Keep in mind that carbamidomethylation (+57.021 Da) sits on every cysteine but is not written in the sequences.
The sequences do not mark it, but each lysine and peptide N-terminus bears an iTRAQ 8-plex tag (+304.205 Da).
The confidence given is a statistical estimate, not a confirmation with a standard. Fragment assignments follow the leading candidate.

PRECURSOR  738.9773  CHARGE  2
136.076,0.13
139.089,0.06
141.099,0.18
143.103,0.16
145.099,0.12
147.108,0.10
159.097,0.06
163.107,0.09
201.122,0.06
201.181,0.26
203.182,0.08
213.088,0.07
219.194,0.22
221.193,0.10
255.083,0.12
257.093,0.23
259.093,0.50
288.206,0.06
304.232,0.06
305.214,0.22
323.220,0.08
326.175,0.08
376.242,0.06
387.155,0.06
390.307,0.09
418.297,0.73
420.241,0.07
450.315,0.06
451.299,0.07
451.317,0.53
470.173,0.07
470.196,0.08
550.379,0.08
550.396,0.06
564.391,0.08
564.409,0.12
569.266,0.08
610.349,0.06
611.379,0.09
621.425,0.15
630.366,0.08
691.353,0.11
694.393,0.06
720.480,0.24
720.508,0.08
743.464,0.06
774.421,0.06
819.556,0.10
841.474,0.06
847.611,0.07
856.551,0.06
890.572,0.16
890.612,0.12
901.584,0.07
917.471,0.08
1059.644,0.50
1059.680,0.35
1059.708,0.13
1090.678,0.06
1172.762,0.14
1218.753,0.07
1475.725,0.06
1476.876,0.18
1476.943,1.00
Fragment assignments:
451.317	y1
550.379	y2
621.425	y3
1059.680	y7
418.297	b1
630.366	b3
743.464	b4
856.551	b5
390.307	a1
305.214	cleaved tag
Proposed peptide: LPDLIAVK - almost certain
PTMs: only the fixed ones
Precursor mass error: -9.2 ppm
Share of listed intensity explained: 25%
Observed mass: 1475.940 Da

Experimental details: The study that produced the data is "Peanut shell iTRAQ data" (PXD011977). Sample origin: Arachis hypogaea. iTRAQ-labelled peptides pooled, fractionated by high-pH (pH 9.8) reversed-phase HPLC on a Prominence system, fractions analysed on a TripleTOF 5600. Sample conditions: run type: fraction series; material: shell; extract: high-pH reversed-phase peptide fraction; itraq channels: mixed treatment conditions. The proteins were cleaved with trypsin. These spectra were measured on TripleTOF 5600.